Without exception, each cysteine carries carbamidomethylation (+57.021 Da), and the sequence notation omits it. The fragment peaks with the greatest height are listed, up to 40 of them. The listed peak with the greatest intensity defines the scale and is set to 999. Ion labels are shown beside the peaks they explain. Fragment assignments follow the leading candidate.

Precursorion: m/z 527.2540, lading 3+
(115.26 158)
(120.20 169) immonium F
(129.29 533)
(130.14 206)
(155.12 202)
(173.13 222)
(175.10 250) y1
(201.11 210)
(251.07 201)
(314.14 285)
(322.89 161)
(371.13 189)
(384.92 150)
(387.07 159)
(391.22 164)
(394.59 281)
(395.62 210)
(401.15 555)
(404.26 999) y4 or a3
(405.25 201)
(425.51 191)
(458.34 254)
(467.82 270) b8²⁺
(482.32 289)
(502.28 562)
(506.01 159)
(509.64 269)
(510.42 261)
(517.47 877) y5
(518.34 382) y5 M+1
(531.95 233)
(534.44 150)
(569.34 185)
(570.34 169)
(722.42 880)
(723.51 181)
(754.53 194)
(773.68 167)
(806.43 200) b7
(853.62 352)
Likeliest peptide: QRFGSDDQEIASAR (90%)
Elemental formula: C64H102N22O25 | Calculated mass: 1578.7386 Da | Error: +1.0 ppm | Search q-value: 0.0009 | Protein match: Uncharacterized protein (BK022_06325, A0A1S1P7X4) | Taxon: Methylorubrum extorquens

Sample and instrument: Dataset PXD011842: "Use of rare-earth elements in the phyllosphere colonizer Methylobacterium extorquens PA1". The specimen is from Methylorubrum extorquens PA1. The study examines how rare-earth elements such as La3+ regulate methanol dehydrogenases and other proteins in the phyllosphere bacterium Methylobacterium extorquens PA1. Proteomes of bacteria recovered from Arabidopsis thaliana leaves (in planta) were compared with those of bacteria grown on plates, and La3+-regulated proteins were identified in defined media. Conditions of this sample: strain: PA1; material: bacterial cells; setting: in planta (Arabidopsis thaliana phyllosphere). Enzymatic digestion was performed using trypsin. Instrument used: Orbitrap Fusion. Fragmentation used: HCD. Low-resolution MS/MS; allow 0.5 m/z on fragment masses.